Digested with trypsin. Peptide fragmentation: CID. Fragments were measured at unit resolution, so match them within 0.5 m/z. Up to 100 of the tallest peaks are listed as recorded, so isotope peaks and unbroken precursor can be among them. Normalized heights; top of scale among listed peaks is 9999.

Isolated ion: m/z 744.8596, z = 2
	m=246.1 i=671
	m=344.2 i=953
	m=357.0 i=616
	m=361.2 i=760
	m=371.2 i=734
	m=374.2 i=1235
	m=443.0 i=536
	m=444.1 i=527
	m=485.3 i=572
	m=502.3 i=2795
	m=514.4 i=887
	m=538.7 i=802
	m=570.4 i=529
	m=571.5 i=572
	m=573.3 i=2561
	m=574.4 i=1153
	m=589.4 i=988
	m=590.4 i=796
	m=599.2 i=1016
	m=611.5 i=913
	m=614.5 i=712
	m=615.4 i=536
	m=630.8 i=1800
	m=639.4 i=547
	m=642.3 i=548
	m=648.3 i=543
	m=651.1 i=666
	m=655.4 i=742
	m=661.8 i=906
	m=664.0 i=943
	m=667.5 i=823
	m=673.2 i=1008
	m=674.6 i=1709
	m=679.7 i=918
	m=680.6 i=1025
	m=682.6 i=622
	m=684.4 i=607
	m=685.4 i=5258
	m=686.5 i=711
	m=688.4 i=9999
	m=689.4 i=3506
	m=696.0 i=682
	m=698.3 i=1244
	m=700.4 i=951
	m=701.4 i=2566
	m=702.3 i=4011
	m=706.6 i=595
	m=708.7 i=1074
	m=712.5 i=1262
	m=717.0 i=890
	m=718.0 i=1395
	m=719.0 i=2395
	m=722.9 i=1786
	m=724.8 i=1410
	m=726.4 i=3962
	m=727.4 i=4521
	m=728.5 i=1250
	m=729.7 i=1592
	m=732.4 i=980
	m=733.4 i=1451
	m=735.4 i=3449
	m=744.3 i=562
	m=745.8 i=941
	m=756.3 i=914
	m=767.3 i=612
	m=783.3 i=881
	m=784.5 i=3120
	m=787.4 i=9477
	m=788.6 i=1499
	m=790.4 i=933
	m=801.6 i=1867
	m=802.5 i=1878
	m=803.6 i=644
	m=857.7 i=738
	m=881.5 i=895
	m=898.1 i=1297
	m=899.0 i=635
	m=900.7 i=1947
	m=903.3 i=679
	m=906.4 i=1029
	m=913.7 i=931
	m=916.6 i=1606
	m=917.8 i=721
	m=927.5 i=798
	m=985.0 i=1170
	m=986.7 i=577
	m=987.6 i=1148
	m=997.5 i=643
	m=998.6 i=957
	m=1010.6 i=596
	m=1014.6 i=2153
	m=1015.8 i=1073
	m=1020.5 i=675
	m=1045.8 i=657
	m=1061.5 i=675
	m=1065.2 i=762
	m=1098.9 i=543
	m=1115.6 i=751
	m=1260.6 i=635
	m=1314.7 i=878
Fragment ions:
  246.1 y2 +AR
  374.2 y3 +Q
  502.3 y4 +Q
  573.3 y5 +A
  688.4 y6 +D
  787.4 y7 +V
  900.7 y8 +L
  1014.6 y9 +N
  1260.6 y11 +DM
  630.8 y11++
  344.2 b3 +DID
  589.4 b5 +MN
  702.3 b6 +L
  801.6 b7 +V
  916.6 b8 +D
  987.6 b9 +A
  1115.6 b10 +Q
  1314.7 b12 +QA
  485.3 y4-NH3
  997.5 y9-NH3
  571.5 b5-H2O
  684.4 b6-H2O
  685.4 b6-NH3
  783.3 b7-H2O
  735.4 precursor-H2O++
  574.4 y5 isotope
  686.5 b6-NH3 isotope
  689.4 y6 isotope
  788.6 y7 isotope
  1015.8 y9 isotope
Best hit: DIDMNLVDAQQAR 99%
Elemental formula: C60H101N19O23S
Precursor mass error: +0.5 ppm
Intensity explained: 47%
Bonds covered: 11 of 12
Measured neutral mass: 1487.705 Da
Order not shown by the fragments: D1-I2